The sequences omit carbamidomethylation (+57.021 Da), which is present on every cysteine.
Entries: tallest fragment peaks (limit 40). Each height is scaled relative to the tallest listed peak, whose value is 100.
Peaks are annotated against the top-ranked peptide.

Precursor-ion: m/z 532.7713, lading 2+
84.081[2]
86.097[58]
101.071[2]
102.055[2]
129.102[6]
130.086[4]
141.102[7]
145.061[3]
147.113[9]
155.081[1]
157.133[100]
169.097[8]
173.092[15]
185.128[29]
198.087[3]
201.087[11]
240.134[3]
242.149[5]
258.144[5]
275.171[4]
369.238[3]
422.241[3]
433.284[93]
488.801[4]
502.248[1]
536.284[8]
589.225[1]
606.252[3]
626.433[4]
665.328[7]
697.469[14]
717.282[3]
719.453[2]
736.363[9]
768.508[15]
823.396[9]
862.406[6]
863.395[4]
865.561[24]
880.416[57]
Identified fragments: [(147.11, "y(1) +K"), (275.17, "y(2) +Q"), (422.24, "y(3) +F"), (536.28, "y(4) +N"), (665.33, "y(5) +E"), (736.36, "y(6) +A"), (823.40, "y(7) +S"), (880.42, "y(8) +G"), (185.13, "b(2) +AL"), (242.15, "b(3) +G"), (129.10, "y(1)-H2O"), (130.09, "y(1)-NH3"), (258.14, "y(2)-NH3"), (862.41, "y(8)-H2O"), (863.40, "y(8)-NH3"), (157.13, "a(2)"), (145.06, "internal GS"), (84.08, "immonium K-NH3"), (86.10, "immonium L/I"), (101.07, "immonium Q"), (102.06, "immonium E")]
Peptide call: ALGSAENFQK
Confidence: high
Monoisotopic mass: 1063.5298 Da | Error: -1.7 ppm | Explained intensity: 61% | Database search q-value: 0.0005 | Observed mass: 1063.528 Da | Order taken from the database: A1-L2
Likely co-fragmented peptide: AEPAAIRPIK [z=2] - b(2) 201.09, y(5) 626.43, y(6) 697.47, y(7) 768.51, y(8) 865.56

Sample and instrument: Derived from Methylocystis hydrogenophila. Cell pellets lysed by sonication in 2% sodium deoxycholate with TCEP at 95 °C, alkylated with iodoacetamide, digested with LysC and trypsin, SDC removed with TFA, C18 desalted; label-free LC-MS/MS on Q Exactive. The sample: strain: SC2; material: cells. Cleaved with trypsin. Mass spectrometer: Q Exactive.